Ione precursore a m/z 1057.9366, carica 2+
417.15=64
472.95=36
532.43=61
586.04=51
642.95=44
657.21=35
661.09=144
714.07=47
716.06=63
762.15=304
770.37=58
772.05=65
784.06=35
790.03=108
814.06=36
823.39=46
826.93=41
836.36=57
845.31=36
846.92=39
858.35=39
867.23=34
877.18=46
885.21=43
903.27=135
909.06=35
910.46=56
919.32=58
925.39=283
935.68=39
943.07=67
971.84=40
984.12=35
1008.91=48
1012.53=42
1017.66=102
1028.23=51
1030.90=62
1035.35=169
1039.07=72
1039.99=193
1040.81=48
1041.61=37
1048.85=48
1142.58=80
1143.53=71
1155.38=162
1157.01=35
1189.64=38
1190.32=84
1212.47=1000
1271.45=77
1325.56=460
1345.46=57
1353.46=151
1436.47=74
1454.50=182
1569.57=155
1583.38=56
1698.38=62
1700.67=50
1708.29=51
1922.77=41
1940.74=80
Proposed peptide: IDDAMDELGDDYTEDEIR (99%)
Modifications: none
Elemental formula: C86H131N21O39S
Theoretical neutral mass: 2113.8634 Da
Precursor mass error: -2.2 ppm
Matched intensity: 60%
Bonds covered: 10 of 17
Precursor neutral mass: 2113.859 Da
Order taken from the database: I1-A4, D6-E7, T13-E14, E16-I17
What each peak is:
417.15	y3
762.15	y6
925.39	y7
1155.38	y9
1212.47	y10
1325.56	y11
1569.57	y13
1700.67	y14
790.03	b7
903.27	b8
1190.32	b11
1353.46	b12
1583.38	b14
1698.38	b15
1940.74	b17
772.05	b7-H2O
885.21	b8-H2O
1922.77	b17-H2O
661.09	b6 or y5
1454.50	y12 or b13
1048.85	p-H2O++

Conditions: The protease used was trypsin. Spectra were recorded on Orbitrap Fusion Lumos using CID fragmentation. MS2 resolution: low (0.5 m/z tolerance).